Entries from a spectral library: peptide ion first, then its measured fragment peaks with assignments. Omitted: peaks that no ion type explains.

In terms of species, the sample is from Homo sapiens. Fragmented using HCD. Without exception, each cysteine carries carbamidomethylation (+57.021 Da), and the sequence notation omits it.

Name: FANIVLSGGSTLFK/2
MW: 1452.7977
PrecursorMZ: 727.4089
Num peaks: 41
120.082 41 imm. F
129.103 3 y1-H2O
130.087 2 y1-NH3
147.113 4 y1
173.129 10 int. LS-CO
183.114 3 int. LS-H2O
186.089 7 int. AN
191.119 19 a2
200.140 27 int. NI-CO
201.124 3 int. LS
213.161 3 int. IV
219.114 33 b2
228.135 12 int. NI
233.168 2 int. LF-CO
261.162 2 int. LF
294.182 17 y2
299.173 9 int. ANI
305.162 2 a3
327.204 11 int. NIV
333.157 100 b3
398.245 3 int. ANIV
407.268 10 y3
418.247 40 a4
429.213 2 b4-NH3
446.243 27 b4
508.319 8 y4
517.318 9 a5
528.286 9 b5-NH3
545.310 9 b5
595.354 2 y5
652.371 10 y6
709.391 34 y7
778.416 3 y8-H2O
796.423 75 y8
891.499 6 y9-H2O
909.509 91 y9
990.562 3 y10-H2O
1008.578 88 y10
1121.665 9 y11
1235.704 6 y12
1236.706 7 y12 M+1
Posterior probability: 99%

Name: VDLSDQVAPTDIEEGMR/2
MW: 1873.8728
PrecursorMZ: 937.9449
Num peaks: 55
101.071 3 imm. Q
169.097 2 int. AP
173.129 2 int. LS-CO
175.119 6 y1
187.108 2 a2
200.140 2 int. QV-CO
201.123 6 int. LS
203.067 2 int. SD
215.103 9 b2
228.134 3 int. QV
229.118 3 int. DL
244.092 6 int. DQ
298.139 4 int. DLS-H2O
299.172 1 int. QVA
313.114 1 int. SDQ-H2O
316.150 5 int. DLS
328.187 7 b3
331.125 10 int. SDQ
343.161 5 int. DQV
363.181 7 y3
385.172 1 int. APTD
397.208 3 b4-H2O
414.198 1 int. DQVA
415.219 4 b4
430.193 8 int. SDQV
431.174 2 int. DLSD
444.209 4 int. LSDQ
492.223 5 y4
512.235 4 b5-H2O
524.242 2 y9^2
530.246 6 b5
621.266 6 y5
630.314 2 a6
640.294 6 b6-H2O
641.279 4 b6-NH3
658.305 16 b6
664.319 1 y12-H2O^2
734.351 11 y6
739.363 4 b7-H2O
757.375 10 b7
810.399 2 b8-H2O
811.385 1 b8-NH3
828.411 4 b8
849.378 3 y7
950.427 3 y8
1029.473 1 y9-H2O
1030.460 2 y9-NH3
1047.478 100 y9
1100.504 2 y10-H2O
1118.515 94 y10
1217.584 26 y11
1328.618 4 y12-NH3
1345.643 7 y12
1460.671 8 y13
1547.705 6 y14
Posterior probability: 99%